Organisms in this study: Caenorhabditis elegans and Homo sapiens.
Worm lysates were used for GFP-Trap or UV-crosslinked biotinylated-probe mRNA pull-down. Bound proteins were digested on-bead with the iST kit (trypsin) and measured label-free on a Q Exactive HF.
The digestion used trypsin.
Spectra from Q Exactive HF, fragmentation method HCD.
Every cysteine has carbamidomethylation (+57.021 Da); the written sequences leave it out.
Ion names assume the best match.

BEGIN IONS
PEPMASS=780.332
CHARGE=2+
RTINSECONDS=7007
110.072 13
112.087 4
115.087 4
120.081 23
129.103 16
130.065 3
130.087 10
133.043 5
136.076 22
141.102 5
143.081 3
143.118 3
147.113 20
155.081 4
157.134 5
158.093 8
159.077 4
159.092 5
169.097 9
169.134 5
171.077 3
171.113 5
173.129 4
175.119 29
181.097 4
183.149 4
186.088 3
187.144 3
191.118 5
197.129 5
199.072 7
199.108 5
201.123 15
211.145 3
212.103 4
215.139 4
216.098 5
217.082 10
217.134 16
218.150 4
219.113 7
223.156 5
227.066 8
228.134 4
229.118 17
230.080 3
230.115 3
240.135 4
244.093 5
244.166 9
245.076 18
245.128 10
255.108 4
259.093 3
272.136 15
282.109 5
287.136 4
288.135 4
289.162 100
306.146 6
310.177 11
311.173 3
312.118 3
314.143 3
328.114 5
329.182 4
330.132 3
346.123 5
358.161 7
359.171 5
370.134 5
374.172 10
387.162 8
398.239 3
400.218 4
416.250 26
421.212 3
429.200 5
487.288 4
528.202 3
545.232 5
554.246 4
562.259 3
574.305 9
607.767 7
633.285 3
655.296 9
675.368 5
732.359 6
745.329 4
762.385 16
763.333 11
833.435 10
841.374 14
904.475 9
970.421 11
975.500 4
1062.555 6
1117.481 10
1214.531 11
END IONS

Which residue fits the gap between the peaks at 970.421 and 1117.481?
The gap is 147.060, which matches phenylalanine (F), residue mass 147.068.

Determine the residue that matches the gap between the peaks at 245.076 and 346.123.
They sit 101.047 apart, and that matches threonine (T) (residue mass 101.048).

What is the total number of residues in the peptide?
12 amino acid residues.

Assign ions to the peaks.
120.081: imm F
129.103: y1-18
130.087: y1-17
136.076: imm Y
147.113: y1
159.092: imm W
217.082: a2
227.066: b2-18
245.076: b2
310.177: y2
328.114: b3-18
346.123: b3
374.172: internal-PFE
421.212: y3-18
554.246: y4
607.767: y9^2
655.296: y5
841.374: y6
970.421: y7
1117.481: y8
1214.531: y9

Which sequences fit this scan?
EDTPFEWTDEYK
Chance of being right: 0.99

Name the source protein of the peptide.
Ras association domain-containing protein 1 homolog (rsf-1, Q22744, Caenorhabditis elegans), residues 319 to 330.

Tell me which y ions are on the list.
y1, y2, y4, y5, y6, y7, y8 and y9.

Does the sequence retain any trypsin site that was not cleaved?
No.

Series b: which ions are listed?
b2 and b3.